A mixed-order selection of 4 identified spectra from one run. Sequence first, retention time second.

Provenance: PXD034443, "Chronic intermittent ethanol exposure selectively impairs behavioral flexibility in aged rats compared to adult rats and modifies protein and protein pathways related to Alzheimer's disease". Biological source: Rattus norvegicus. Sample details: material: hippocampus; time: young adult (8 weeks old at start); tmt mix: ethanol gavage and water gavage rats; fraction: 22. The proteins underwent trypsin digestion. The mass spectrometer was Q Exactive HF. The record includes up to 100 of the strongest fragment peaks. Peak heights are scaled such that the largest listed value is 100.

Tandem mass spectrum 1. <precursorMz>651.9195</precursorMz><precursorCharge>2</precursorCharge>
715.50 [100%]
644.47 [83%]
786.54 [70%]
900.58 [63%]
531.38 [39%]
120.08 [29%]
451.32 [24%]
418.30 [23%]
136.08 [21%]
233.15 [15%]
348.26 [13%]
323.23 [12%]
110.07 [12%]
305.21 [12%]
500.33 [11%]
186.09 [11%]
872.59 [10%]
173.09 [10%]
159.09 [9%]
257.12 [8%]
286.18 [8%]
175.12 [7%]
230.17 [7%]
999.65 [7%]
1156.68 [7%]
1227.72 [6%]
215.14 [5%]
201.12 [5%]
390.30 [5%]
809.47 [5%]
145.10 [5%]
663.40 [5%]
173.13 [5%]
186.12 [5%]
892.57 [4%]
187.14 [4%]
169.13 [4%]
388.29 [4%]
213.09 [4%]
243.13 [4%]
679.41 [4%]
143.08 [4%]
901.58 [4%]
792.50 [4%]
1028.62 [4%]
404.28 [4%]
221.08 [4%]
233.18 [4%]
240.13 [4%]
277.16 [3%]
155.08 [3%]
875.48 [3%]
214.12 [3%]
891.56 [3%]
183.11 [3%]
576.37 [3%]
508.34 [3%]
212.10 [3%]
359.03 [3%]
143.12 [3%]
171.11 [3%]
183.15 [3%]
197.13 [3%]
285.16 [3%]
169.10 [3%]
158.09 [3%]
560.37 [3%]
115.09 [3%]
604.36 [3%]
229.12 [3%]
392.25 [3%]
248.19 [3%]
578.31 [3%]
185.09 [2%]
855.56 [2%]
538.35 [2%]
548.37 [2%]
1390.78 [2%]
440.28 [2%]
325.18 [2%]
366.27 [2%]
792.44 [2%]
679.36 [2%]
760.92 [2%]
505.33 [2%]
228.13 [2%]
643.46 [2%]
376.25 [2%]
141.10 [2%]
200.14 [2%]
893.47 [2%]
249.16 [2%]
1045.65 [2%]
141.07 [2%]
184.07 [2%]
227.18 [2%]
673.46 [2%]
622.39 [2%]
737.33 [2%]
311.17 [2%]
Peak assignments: y2 +TL = 233.15, b1 +(+304.21)-L = 418.30, b2 +L = 531.38, b3 +L = 644.47, b4 +A = 715.50, b5 +A = 786.54, b6 +N = 900.58, b7 +V = 999.65, y2-H2O = 215.14, y3-H2O = 286.18, a1 = 390.30, a6 = 872.59, int. AA-CO = 115.09, int. AA = 143.08, int. VA-CO = 143.12, int. AT-CO = 145.10, int. AT-H2O = 155.08, int. AN-CO = 158.09, int. VA = 171.11, int. AT = 173.09, int. AN = 186.09, int. NV-CO = 186.12, int. NV = 214.12, int. LL = 227.18, int. AAN = 257.12, int. ANV = 285.16, tag ion = 305.21
Possible sequences: {"(+304.21)-LLLAANVATL": "99%"}
Recorded at 103.3 min

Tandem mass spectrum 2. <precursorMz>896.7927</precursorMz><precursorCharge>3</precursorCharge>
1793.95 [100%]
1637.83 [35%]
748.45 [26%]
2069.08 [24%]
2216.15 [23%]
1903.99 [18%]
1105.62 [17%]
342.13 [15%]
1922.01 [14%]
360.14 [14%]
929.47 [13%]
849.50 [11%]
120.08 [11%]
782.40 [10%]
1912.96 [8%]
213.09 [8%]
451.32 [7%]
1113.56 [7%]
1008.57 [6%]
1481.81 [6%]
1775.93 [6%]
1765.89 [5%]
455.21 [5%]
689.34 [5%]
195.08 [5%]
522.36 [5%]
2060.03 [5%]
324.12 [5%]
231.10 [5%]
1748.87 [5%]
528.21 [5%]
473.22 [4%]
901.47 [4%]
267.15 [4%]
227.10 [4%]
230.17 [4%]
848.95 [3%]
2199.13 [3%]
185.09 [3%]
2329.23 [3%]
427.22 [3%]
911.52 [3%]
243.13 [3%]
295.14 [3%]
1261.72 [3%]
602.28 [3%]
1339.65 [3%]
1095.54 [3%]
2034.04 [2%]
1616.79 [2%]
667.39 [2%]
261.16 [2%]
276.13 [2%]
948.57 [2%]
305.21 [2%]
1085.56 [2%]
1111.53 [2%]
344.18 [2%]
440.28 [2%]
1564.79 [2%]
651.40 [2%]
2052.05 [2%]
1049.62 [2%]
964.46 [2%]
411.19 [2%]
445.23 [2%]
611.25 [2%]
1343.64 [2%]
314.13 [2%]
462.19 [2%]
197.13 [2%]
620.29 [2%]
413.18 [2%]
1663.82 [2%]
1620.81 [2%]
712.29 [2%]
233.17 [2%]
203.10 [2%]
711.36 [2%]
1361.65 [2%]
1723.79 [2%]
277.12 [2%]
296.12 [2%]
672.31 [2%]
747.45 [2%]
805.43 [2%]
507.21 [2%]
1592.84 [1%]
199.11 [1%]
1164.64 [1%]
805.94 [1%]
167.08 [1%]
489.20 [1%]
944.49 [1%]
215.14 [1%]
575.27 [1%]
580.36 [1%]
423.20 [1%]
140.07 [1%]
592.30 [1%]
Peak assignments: y1 +K(+304.21) = 451.32, y2 +E = 580.36, y3 +S = 667.39, y5 +PF = 911.52, y6 +P = 1008.57, y7 +P = 1105.62, y8 +R = 1261.72, y10 +GY = 1481.81, y12 2+ +SQ = 848.95, y13 +P = 1793.95, y14 +Q = 1922.01, y15 +F = 2069.08, y16 +F = 2216.15, y17 +I = 2329.23, b2 +ET = 231.10, b3 +E = 360.14, b4 +I = 473.22, b5 +F = 620.29, y11-NH3 = 1592.84, y13-H2O = 1775.93, y14-H2O = 1903.99, y15-NH3 = 2052.05, y16-NH3 = 2199.13, b2-H2O = 213.09, b3-H2O = 342.13, b4-H2O = 455.21, b5-H2O = 602.28, a2 = 203.10, a4 = 445.23, a5 = 592.30, int. PS-H2O = 167.08, int. PS = 185.09, int. EI-CO = 215.14, int. IF-CO = 233.17, int. EI = 243.13, int. IF = 261.16, int. FF-CO = 267.15, int. FQ = 276.13, int. FF = 295.14, int. TEI = 344.18, int. FFQ = 423.20, int. PSQGYR = 689.34, Imm-F = 120.08, tag ion = 305.21
Possible sequences: {"ETEIFFQPSQGYRPPPFSEK(+304.21)": "99%"}
Recorded at 71.6 min

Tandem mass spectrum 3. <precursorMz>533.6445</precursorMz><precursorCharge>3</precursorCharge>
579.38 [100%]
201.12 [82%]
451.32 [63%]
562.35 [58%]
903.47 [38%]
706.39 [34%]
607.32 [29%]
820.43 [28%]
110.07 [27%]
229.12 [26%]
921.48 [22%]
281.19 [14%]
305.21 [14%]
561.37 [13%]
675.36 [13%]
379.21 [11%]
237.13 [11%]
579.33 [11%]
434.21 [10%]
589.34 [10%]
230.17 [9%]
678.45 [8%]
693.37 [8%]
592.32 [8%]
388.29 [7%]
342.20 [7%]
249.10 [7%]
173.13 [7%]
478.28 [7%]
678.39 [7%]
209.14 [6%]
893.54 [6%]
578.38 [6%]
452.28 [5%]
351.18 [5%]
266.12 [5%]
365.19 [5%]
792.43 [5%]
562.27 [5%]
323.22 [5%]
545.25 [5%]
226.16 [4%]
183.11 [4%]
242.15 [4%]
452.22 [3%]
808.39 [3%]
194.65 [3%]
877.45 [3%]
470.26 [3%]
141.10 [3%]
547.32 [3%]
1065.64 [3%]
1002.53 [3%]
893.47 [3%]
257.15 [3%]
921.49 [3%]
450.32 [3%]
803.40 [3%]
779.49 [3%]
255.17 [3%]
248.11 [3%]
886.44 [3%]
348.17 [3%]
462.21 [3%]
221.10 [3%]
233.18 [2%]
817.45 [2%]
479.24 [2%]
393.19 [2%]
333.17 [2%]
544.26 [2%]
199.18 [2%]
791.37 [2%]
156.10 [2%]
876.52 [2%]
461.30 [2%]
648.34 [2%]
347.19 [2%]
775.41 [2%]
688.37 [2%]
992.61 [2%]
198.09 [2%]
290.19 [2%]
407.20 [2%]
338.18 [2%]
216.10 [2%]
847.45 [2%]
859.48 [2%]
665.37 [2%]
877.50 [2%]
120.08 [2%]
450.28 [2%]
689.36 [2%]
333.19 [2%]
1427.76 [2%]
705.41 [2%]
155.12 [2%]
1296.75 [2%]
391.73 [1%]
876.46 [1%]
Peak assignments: y1 +K(+304.21) = 451.32, y1 2+ = 226.16, y2 +Q = 579.38, y2 2+ = 290.19, y3 +V = 678.45, y4 +T = 779.49, y5 +N = 893.54, y6 +V = 992.61, b2 +DL = 229.12, b3 +L = 342.20, b4 +Q = 470.26, b5 +H = 607.32, b6 +V = 706.39, b7 +N = 820.43, b8 +T = 921.48, y2-H2O = 561.37, y2-NH3 = 562.35, b6-H2O = 688.37, b6-NH3 = 689.36, b7-NH3 = 803.40, b8-H2O = 903.47, b9-H2O = 1002.53, a2 = 201.12, a5 = 579.33, a6 = 678.39, a7 = 792.43, int. NT-H2O = 198.09, int. HV-CO = 209.14, int. NT = 216.10, int. HV = 237.13, int. LQ = 242.15, int. QH = 266.12, int. HVN = 351.18, int. QHV = 365.19, int. LQH = 379.21, int. HVNT = 452.22, int. LQHV = 478.28, int. QHVN = 479.24, Imm-H = 110.07, tag ion = 305.21
Possible sequences: {"DLLQHVNTVQK(+304.21)": "99%"}
Recorded at 45.2 min

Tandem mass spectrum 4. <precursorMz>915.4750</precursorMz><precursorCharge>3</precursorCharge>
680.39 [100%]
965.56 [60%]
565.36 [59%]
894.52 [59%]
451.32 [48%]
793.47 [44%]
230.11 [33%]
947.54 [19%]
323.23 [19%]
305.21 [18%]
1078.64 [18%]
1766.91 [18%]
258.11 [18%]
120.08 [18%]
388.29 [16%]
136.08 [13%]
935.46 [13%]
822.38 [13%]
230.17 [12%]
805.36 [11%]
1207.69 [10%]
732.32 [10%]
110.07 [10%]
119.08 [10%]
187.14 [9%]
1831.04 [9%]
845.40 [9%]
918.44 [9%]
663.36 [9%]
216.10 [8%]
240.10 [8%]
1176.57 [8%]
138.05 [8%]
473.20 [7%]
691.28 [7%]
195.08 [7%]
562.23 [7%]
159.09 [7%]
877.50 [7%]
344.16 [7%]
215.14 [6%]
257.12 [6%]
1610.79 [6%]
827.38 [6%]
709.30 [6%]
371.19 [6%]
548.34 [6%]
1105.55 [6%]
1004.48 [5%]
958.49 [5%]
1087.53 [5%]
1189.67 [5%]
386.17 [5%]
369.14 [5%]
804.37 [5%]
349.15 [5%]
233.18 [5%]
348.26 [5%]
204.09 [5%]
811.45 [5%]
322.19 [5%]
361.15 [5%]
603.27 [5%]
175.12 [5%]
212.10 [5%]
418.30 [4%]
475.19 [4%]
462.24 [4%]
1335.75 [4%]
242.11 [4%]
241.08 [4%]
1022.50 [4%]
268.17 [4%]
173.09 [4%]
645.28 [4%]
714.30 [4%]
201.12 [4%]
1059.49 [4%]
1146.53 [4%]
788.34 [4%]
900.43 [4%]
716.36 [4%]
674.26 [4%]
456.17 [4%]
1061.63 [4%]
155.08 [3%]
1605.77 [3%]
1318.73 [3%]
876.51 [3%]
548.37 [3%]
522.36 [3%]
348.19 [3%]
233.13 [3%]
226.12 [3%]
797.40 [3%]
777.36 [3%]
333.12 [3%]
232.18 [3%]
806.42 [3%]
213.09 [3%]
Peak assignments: y1 +K(+304.21) = 451.32, y2 +N = 565.36, y3 +D = 680.39, y4 +L = 793.47, y5 +T = 894.52, y6 +A = 965.56, y7 +I = 1078.64, y8 +E = 1207.69, y9 +Q = 1335.75, b2 +TQ = 230.11, b3 +M = 361.15, b4 +N = 475.19, b5 +S = 562.23, b6 +F = 709.30, b7 +L = 822.38, b8 +L = 935.46, b9 +S = 1022.50, y2-NH3 = 548.34, y3-NH3 = 663.36, y5-H2O = 876.51, y5-NH3 = 877.50, y6-H2O = 947.54, y7-NH3 = 1061.63, y8-H2O = 1189.67, y9-NH3 = 1318.73, b2-H2O = 212.10, b2-NH3 = 213.09, b6-H2O = 691.28, b7-H2O = 804.37, b7-NH3 = 805.36, b8-NH3 = 918.44, b9-H2O = 1004.48, b11-H2O = 1176.57, int. TA-H2O = 155.08, int. TA = 173.09, int. TL-CO = 187.14, int. LS = 201.12, int. TL = 215.14, int. SQ = 216.10, int. QE-H2O = 240.10, int. QQ = 257.12, int. QE = 258.11, int. MNS = 333.12, int. SQQ = 344.16, int. SFL = 348.19, int. NSF = 349.15, int. QEI = 371.19, int. QQE = 386.17, int. NSFL = 462.24, int. SQQE = 473.20, Imm-F = 120.08, tag ion = 305.21
Possible sequences: {"TQMNSFLLSTASQQEIATLDNK(+304.21)": "99%"}
Recorded at 85.4 min